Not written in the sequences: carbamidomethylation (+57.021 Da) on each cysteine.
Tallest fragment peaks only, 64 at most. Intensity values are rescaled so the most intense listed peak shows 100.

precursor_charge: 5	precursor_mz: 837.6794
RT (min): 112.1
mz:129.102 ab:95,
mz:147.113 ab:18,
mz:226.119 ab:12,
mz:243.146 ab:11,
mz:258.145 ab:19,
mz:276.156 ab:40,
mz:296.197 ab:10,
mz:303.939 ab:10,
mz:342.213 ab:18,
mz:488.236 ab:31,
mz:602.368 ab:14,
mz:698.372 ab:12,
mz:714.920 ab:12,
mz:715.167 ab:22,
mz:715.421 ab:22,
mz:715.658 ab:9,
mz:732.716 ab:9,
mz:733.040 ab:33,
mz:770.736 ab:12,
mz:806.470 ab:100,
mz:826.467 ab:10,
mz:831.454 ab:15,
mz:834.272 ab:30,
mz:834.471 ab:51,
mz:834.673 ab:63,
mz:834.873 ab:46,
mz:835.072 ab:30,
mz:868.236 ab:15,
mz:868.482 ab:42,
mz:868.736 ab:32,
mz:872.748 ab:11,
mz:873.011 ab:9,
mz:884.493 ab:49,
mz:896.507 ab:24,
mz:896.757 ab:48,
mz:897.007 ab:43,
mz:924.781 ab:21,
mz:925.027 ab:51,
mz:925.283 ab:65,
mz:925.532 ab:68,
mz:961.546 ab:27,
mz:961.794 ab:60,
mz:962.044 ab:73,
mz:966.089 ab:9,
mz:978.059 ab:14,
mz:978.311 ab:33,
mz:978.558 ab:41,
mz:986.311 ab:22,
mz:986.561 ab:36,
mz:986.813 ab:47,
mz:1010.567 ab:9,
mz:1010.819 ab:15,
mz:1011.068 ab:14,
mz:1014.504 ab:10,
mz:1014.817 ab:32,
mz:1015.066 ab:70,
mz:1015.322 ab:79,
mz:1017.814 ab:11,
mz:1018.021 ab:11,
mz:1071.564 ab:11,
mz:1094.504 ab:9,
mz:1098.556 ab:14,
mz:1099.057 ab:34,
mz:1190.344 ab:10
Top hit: KNVFIIGATNRPDIIDPAILRPGRLDQLIYIPLPDEK
Match confidence: tentative
Next best: none
Peak labels: 806.470 is y21 3+; 129.102 is y1-H2O; 834.673 is parent-NH3 5+ 2nd isotope; 834.471 is parent-NH3 5+ isotope; 884.493 is b16 2+; 834.873 is parent-NH3 5+ 3rd isotope; 276.156 is y2; 488.236 is y4; 834.272 is parent-NH3 5+; 258.145 is y2-H2O; 342.213 is b3; 147.113 is y1; 602.368 is b5; 698.372 is y6; 226.119 is b2-NH3; 243.146 is b2

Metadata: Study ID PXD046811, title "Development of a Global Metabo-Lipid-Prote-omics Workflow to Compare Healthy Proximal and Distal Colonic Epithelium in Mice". Sample: Mus musculus. The digest was prepared with trypsin. Fragment spectra were generated by HCD and measured on Q Exactive HF-X.